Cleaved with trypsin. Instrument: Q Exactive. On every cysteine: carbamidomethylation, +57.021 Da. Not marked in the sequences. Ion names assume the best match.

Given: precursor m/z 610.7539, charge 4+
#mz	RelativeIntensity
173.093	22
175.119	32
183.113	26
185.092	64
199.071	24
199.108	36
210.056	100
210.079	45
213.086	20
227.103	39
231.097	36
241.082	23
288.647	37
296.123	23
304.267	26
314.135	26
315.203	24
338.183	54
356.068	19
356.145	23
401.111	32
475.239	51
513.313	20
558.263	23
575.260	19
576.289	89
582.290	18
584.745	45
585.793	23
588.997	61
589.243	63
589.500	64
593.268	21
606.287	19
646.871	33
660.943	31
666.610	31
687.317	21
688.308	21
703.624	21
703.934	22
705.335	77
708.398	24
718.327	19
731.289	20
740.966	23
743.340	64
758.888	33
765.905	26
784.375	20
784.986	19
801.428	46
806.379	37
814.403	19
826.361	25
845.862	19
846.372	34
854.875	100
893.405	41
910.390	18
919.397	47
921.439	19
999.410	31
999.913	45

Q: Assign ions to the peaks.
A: 175.119 [y1] | 185.092 [b2] | 199.108 [internal-PE-CO] | 213.086 [internal-TE-H2O] | 227.103 [internal-PE] | 231.097 [internal-TE] | 288.647 [y4²⁺] | 296.123 [b3-H2O] | 314.135 [b3] | 338.183 [y2] | 356.145 [internal-PEE] | 475.239 [y3] | 576.289 [y4] | 588.997 [y19⁴⁺] | 589.243 [y19⁴⁺+i] | 666.610 [y16³⁺] | 687.317 [y5-H2O] | 688.308 [y5-NH3] | 705.335 [y5] | 718.327 [y11²⁺] | 784.986 [y19³⁺] | 806.379 [y6] | 826.361 [y13²⁺] | 845.862 [y14-H2O²⁺] | 846.372 [y14-NH3²⁺] | 854.875 [y14²⁺] | 893.405 [y7] | 910.390 [y15-H2O²⁺] | 919.397 [y15²⁺] | 999.410 [y16²⁺] | 999.913 [y16²⁺+i]

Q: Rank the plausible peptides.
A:
1. SPEECEGSERQEESTETHYR (0.99)